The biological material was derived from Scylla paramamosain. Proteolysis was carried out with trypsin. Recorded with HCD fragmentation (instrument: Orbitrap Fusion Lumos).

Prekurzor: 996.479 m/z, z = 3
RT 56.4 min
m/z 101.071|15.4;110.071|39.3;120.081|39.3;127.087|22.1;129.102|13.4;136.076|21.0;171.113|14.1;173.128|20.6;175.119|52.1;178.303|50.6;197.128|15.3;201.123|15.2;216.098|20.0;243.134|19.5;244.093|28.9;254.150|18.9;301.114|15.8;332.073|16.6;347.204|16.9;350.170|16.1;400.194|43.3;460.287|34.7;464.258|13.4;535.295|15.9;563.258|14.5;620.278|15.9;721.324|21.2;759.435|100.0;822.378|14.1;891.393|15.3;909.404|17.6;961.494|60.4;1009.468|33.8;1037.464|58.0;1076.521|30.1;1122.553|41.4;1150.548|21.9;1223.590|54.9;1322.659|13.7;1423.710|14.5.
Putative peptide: RQDYGTTSQIN[+0.9840]EGLTVFDSDGLELATR (confidence 90%)
Elemental formula: C126H199N35O49; Matched intensity: 79%; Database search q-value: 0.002; From protein: Uncharacterized protein (D2DT20); Position in protein: 23-49; Taxon: Scylla paramamosain; Neutral mass: 2986.415 Da; Residues whose order the peaks leave open: R1-D3, N11-L14, S19-D20, G21-E23, A25-T26
What each peak is:
101.071	imm Q
120.081	imm F
136.076	imm Y
171.113	int(GL)
173.128	int(TV-CO)
175.119	y1
201.123	int(TV)
216.098	int(SQ)
243.134	int(LE)
244.093	int(QD)
347.204	y3
400.194	b3
460.287	y4
563.258	b4
620.278	b5
721.324	b6
759.435	y7
822.378	b7
891.393	b8-H2O
909.404	b8
961.494	y9
1009.468	a9
1037.464	b9
1076.521	y10
1122.553	a10
1150.548	b10
1223.590	y11
1322.659	y12
1423.710	y13